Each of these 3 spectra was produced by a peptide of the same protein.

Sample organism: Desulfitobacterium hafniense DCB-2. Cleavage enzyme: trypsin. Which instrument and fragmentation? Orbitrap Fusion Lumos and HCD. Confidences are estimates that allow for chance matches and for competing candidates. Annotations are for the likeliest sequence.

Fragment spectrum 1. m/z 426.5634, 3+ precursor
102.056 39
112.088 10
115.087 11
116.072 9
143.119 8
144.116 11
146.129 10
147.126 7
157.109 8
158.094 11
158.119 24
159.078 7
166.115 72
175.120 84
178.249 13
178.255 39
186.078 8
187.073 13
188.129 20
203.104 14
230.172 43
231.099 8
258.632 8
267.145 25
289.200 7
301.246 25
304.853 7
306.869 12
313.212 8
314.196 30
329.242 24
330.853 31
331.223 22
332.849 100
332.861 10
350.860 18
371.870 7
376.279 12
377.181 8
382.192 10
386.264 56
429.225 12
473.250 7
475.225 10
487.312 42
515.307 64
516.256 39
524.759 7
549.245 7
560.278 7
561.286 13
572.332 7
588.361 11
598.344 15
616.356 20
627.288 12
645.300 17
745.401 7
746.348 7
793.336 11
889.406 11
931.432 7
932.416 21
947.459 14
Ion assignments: imm E 102.056 | imm R-NH3 112.088 | y1-H2O 157.109 | y1-NH3 158.094 | internal-GE-CO 159.078 | y2++ 166.115 | y1 175.120 | internal-GE 187.073 | internal-ET-CO 203.104 | cleaved tag 230.172 | internal-ET 231.099 | y4-NH3++ 258.632 | y4++ 267.145 | a1 301.246 | y2-H2O 313.212 | y2-NH3 314.196 | b1 329.242 | y2 331.223 | y6++ 382.192 | b2 386.264 | y3-NH3 429.225 | y8++ 475.225 | a3 487.312 | b3 515.307 | y4-NH3 516.256 | a4 588.361 | b4-H2O 598.344 | b4 616.356 | y5-NH3 645.300 | b5 745.401 | y6-NH3 746.348 | y8-H2O 931.432 | y8-NH3 932.416 | b7 947.459
ID: [+229.1629]-VGETESDRR 0.99

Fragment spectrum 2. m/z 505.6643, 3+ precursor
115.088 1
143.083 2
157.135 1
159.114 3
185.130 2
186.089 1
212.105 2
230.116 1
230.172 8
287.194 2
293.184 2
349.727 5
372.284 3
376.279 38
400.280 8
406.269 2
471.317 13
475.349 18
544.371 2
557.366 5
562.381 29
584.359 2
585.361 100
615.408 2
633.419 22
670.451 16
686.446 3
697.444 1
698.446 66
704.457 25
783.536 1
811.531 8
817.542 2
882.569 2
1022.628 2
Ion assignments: internal-AA-CO 115.088 | internal-AA 143.083 | internal-IA-CO 157.135 | internal-IA 185.130 | internal-AN 186.089 | internal-AAS-H2O 212.105 | internal-AAS 230.116 | cleaved tag 230.172 | b1 287.194 | a2 372.284 | y1 376.279 | b2 400.280 | b3 471.317 | y2 475.349 | y3-H2O 544.371 | a4 557.366 | y3 562.381 | b4 585.361 | y4-H2O 615.408 | y4 633.419 | a5 670.451 | y5-H2O 686.446 | b5 698.446 | y5 704.457 | a6 783.536 | b6 811.531 | y6 817.542 | b7 882.569 | b9-H2O 1022.628
ID: [+229.1629]-GIANLLAASVK[+229.1629] 0.99

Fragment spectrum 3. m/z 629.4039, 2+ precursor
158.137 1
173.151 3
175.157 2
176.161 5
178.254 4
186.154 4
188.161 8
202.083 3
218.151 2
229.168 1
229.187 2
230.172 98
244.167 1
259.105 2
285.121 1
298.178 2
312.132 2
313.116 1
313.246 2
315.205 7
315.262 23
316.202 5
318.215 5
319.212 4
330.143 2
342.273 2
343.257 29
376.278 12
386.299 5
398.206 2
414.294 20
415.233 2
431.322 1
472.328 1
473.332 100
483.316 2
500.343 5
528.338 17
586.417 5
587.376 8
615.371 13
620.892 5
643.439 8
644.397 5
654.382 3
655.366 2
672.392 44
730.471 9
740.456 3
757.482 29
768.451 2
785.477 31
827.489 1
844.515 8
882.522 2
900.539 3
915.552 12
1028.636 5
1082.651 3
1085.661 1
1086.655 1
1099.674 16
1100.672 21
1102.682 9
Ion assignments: internal-NS 202.083 | cleaved tag 230.172 | internal-NSG 259.105 | a1 315.262 | internal-ANSG 330.143 | b1 343.257 | y1 376.278 | a2 386.299 | b2 414.294 | y2 473.332 | a3 500.343 | b3 528.338 | y3 586.417 | a4 587.376 | b4 615.371 | precursor-NH3++ 620.892 | y4 643.439 | a5 644.397 | b5-H2O 654.382 | b5-NH3 655.366 | b5 672.392 | y5 730.471 | a6 757.482 | b6-NH3 768.451 | b6 785.477 | y6-NH3 827.489 | y6 844.515 | y7 915.552
ID: [+229.1629]-LANSGLPK[+229.1629] 0.99

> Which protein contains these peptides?
Flagellar M-ring protein (Dhaf_4150, B8FTR6).

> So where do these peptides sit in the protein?
LANSGLPK (99-106), VGETESDRR (121-129), GIANLLAASVK (193-203).

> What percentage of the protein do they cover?
5% of the sequence (28 out of 537 residues).